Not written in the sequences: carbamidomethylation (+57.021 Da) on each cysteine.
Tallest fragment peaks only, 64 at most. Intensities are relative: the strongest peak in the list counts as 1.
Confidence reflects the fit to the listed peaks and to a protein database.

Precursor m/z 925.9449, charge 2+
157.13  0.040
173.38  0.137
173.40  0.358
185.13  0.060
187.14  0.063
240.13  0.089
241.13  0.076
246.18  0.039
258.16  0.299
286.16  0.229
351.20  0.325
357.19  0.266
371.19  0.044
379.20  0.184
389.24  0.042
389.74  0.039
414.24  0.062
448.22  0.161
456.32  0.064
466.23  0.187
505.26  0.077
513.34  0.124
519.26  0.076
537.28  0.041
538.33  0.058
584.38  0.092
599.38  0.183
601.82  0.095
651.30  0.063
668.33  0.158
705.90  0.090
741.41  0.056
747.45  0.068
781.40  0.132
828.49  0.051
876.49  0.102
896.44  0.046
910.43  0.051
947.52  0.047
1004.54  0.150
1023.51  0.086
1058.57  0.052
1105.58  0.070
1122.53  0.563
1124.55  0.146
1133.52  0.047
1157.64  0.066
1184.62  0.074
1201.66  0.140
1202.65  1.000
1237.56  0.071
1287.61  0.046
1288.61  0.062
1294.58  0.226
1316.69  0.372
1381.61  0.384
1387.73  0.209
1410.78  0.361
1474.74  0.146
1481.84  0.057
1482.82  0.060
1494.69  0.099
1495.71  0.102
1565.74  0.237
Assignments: 505.26 [y5] | 668.33 [y6] | 896.44 [y8] | 1122.53 [y10] | 1237.56 [y11] | 1294.58 [y12] | 1381.61 [y13] | 1494.69 [y14] | 1565.74 [y15] | 286.16 [b2] | 357.19 [b3] | 651.30 [y6-NH3] | 258.16 [a2]
Best candidate: WVALSGDPEDIYATDAK, 99%
Mods: none; Bond coverage: 9 of 16; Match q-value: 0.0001; Protein: Urocanate hydratase (hutU, A0A0D8FVF6); Protein's organism: Ferrimicrobium acidiphilum

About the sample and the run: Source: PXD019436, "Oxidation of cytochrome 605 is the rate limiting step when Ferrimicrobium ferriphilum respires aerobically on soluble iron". Taxon: Ferrimicrobium acidiphilum DSM 19497. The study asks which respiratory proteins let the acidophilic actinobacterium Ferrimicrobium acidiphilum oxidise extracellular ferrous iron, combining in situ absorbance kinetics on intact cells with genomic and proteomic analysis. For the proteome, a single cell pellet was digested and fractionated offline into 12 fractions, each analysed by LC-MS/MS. Conditions of this sample: run type: fraction series; strain: DSM 19497; material: cells; fraction: basic reverse phase fraction 08. Digestion enzyme: trypsin. MS instrument: Orbitrap Fusion | fragmentation: HCD.